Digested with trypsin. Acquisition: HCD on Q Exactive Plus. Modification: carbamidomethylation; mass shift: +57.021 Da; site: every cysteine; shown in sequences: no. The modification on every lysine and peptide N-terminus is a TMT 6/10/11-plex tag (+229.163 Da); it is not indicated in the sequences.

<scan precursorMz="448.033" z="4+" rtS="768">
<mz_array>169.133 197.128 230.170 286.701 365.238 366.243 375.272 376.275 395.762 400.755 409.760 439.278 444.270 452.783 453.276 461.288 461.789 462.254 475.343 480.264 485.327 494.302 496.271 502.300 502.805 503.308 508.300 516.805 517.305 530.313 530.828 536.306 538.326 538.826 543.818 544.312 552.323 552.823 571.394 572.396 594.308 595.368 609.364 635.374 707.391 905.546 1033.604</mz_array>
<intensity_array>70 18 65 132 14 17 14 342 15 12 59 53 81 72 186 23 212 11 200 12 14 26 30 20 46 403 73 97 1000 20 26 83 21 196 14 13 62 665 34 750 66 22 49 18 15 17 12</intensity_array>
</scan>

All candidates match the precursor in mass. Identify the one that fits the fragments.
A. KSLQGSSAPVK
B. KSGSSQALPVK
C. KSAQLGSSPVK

B.

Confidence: 99%
Ion assignments: 376.275 y1, 475.343 y2, 572.396 y3, 286.701 y3^2, 366.243 b3^2, 409.760 b4^2, 905.546 b5, 453.276 b5^2, 1033.604 b6, 517.305 b6^2, 552.823 b7^2, 609.364 b8^2, 400.755 b4-H2O^2, 444.270 b5-H2O^2, 508.300 b6-H2O^2, 543.818 b7-H2O^2, 544.312 b7-NH3^2, 169.133 internal-PV-CO, 197.128 internal-PV, 230.170 cleaved tag